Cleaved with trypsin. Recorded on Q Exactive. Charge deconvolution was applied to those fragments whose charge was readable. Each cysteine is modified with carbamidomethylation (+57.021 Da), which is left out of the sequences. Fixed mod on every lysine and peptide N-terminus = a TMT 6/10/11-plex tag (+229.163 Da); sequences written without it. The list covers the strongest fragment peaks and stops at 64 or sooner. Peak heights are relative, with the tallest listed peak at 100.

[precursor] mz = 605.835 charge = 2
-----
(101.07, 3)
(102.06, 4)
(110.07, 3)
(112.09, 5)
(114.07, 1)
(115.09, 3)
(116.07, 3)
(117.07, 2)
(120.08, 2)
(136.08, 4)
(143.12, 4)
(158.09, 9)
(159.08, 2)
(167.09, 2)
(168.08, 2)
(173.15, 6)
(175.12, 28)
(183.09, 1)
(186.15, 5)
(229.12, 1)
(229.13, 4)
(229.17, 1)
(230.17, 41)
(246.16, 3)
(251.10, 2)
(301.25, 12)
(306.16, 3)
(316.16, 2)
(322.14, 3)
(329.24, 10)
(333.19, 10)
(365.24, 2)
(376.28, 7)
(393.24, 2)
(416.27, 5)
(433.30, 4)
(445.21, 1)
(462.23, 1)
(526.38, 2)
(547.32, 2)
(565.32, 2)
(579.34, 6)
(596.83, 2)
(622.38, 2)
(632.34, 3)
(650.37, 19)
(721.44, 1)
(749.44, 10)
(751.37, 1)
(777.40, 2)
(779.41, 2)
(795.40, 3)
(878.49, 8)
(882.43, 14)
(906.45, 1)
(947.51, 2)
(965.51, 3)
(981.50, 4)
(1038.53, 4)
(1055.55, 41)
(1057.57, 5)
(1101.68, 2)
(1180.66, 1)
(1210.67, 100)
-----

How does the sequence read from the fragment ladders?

Precursor neutral mass is 1209.655 Da (m/z 605.835, charge state 2+).

In the y series, reading runs from the C-terminus and begins at water plus a proton (19.018):
y1 175.12: +156.10 = R
y2 246.16: +71.04 = A
y3 333.19: +87.03 = S
y4 462.23: +129.04 = E
y6 632.34: +170.11 = a gap (could be A + V, or G + L/I, in either order)
y7 795.40: +163.06 = Y
y8 882.43: +87.03 = S
MH+ exceeds the last y ion by 328.23, corresponding to V with the terminal +229.16

Series: b; read from: N-terminus; start: a proton (1.007):
b1 329.24: +328.23 = V with the terminal +229.16
b2 416.27: +87.03 = S
b3 579.34: +163.07 = Y
b4 650.37: +71.03 = A
b5 749.44: +99.07 = V
b6 878.49: +129.05 = E
b7 965.51: +87.02 = S
The gap from the last b ion to the whole peptide (MH+, less water) is 227.14, which corresponds to a gap (could be A + R, or L/I + N, or Q + V, in either order)

The peptide assignment is VSYAVESAR, for which the calculated mass is 1209.656 Da.

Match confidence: confident, 99%
Ions assigned:
y1 175.12
y2 246.16
y3 333.19
y4 462.23
y6 632.34
y7 795.40
y8 882.43
b1 329.24
b2 416.27
b3 579.34
b4 650.37
b5 749.44
b6 878.49
b7 965.51
y1-NH3 158.09
y2-NH3 229.13
y3-NH3 316.16
y4-NH3 445.21
b7-H2O 947.51
a1 301.25
a4 622.38
a5 721.44
prec-H2O^2+ 596.83
prec 1210.67
int. SYA 322.14
imm(E) 102.06
imm(R-NH3) 112.09
imm(Y) 136.08
whole tag 230.17